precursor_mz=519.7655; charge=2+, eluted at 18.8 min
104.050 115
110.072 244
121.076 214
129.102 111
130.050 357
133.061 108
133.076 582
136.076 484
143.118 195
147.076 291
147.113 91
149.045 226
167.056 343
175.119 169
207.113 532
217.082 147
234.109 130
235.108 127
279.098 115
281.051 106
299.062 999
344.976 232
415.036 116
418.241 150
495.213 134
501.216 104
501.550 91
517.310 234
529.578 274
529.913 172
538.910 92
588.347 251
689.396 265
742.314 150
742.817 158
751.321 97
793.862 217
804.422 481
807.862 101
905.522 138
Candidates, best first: {"AYDTAVTAAR": "very strong, 99%"}
Modified residues: none
Molecular formula: C44H71N13O16
Matched intensity: 29%
Backbone bonds with an ion: 6 of 9
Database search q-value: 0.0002
Organism: Mycobacterium tuberculosis
Observed mass: 1037.516 Da
Order not shown by the fragments: A1-Y2, T7-A9
Peak annotations: 175.119 y1, 418.241 y4, 517.310 y5, 588.347 y6, 689.396 y7, 804.422 y8, 235.108 b2, 207.113 a2, 136.076 Imm-Y

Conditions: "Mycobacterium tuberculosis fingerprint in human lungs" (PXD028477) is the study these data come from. Species in the dataset: Homo sapiens and Mycobacterium tuberculosis H37Rv. Sample details: material: exhaled breath condensate; extract: total protein, trypsin digest. Digestion protease: trypsin. The peptides were measured on Q Exactive HF-X.